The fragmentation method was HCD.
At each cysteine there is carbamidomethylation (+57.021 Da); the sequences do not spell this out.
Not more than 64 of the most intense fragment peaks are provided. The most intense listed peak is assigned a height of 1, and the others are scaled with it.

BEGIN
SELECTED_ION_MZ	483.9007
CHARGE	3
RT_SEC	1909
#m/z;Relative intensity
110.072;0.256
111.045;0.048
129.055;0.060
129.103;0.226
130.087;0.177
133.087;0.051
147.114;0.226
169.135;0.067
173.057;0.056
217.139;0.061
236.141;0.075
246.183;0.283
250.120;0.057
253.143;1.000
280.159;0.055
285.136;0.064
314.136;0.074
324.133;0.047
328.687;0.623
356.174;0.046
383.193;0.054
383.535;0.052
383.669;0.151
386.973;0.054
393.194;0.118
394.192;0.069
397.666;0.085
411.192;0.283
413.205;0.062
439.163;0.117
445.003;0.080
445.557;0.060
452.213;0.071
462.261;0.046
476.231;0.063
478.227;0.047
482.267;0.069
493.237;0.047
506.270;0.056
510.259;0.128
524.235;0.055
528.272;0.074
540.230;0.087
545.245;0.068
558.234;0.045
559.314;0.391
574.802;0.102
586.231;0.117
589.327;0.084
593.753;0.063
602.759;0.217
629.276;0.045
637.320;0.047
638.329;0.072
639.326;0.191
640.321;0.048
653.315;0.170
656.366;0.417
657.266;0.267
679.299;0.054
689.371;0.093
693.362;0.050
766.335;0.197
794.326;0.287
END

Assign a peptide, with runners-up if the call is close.
DGEHFAHPPSEVK, 99%

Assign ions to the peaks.
328.687 y6(2+), 656.366 y6, 559.314 y5, 794.326 b7, 246.183 y2, 411.192 int(PPSE), 657.266 b6, 110.072 immonium H, 147.114 y1, 129.103 y1-18, 602.759 b11(2+), 766.335 a7, 639.326 y11(2+), 130.087 y1-17, 510.259 int(PPSEV), 586.231 b5, 439.163 b4, 574.802 y10(2+), 397.666 b7(2+), 314.136 int(PSE), 285.136 int(HF), 593.753 b11-18(2+), 413.205 int(PSEV), 445.557 y12(3+), 173.057 b2, 506.270 y9(2+), 280.159 y5(2+), 383.535 y10(3+), 324.133 int(GEH), 478.227 p-17(3+), 493.237 int(HFAH), 356.174 int(HFA), 462.261 y4, 558.234 a5, 629.276 a6